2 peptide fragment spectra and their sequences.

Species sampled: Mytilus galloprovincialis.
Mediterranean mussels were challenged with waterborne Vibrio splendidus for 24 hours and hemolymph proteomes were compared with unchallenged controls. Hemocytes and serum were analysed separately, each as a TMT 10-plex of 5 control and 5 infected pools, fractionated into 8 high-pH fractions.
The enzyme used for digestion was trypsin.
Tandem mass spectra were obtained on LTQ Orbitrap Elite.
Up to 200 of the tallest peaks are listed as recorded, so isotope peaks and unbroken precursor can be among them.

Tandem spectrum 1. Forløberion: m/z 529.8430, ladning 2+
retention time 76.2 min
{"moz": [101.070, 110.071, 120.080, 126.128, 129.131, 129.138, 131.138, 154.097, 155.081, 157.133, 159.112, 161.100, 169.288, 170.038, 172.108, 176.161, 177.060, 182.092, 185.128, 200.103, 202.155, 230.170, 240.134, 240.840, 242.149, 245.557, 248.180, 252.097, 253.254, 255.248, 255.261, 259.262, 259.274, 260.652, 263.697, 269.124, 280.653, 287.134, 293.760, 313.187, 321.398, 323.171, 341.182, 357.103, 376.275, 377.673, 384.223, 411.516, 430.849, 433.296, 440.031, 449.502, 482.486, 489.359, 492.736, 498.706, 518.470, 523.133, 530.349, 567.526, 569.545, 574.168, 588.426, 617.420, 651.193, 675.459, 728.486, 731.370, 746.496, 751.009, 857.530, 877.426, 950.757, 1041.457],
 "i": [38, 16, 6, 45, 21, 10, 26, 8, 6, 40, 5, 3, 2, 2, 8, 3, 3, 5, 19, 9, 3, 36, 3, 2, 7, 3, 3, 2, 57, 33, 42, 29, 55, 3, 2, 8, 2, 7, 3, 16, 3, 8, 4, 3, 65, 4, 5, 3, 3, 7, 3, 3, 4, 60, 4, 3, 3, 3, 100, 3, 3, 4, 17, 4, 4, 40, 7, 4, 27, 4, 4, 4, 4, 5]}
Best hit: ALQASVLK(+229.16) (confidence 0.99)
Molecular formula: C45[13C]4H88N11[15N]O13
Protein: Fructose-bisphosphate aldolase (MGAL_10B028849, A0A8B6BVI8)
Measured neutral mass: 1057.671 Da
Ions assigned:
376.275 y1
489.359 y2
588.426 y3
675.459 y4
746.496 y5
185.128 b2
313.187 b3
384.223 b4
728.486 y5-H2O
857.530 y6-NH3
157.133 a2
269.124 internal QAS-H2O
287.134 internal QAS
101.070 imm(Q)
230.170 cleaved tag
126.128 tag reporter
129.131 tag reporter
129.138 tag reporter
131.138 tag reporter

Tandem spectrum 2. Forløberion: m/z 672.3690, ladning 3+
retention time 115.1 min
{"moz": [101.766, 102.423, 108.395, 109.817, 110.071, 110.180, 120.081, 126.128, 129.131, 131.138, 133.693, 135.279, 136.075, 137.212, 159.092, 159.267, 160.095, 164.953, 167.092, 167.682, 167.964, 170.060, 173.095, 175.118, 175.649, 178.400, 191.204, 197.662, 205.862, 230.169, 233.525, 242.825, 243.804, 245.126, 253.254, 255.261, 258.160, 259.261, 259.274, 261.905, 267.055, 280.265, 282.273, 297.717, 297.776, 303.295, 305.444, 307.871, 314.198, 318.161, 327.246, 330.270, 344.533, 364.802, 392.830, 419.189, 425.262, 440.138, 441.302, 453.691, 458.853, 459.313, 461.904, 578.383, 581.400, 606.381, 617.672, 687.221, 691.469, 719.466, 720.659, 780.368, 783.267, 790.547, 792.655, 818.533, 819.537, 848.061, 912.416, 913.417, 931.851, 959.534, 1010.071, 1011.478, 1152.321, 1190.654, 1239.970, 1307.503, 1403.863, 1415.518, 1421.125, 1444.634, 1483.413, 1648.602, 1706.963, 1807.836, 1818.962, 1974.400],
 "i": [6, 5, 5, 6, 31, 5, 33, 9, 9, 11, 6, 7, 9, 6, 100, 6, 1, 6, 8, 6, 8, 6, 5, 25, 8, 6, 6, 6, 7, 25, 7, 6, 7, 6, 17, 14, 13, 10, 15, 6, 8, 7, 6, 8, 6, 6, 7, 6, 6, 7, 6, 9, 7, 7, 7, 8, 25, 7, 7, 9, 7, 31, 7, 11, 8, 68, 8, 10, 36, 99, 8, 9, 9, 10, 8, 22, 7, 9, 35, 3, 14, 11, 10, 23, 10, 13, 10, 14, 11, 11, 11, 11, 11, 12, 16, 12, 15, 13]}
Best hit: K(+229.16)TFLVWVNEEDHLR (confidence 0.95)
Molecular formula: C90[13C]4H144N23[15N]O25
Measured neutral mass: 2014.085 Da
Ions assigned:
175.118 y1
425.262 y3
912.416 y7
1011.478 y8
459.313 b2
606.381 b3
719.466 b4
818.533 b5
780.368 y6-H2O
441.302 b2-H2O
330.270 a1
578.383 a3
691.469 a4
110.071 imm(H)
120.081 imm(F)
159.092 imm(W)
230.169 cleaved tag
126.128 tag reporter
129.131 tag reporter
131.138 tag reporter
160.095 imm(W) M+1
819.537 b5 M+1
913.417 y7 M+1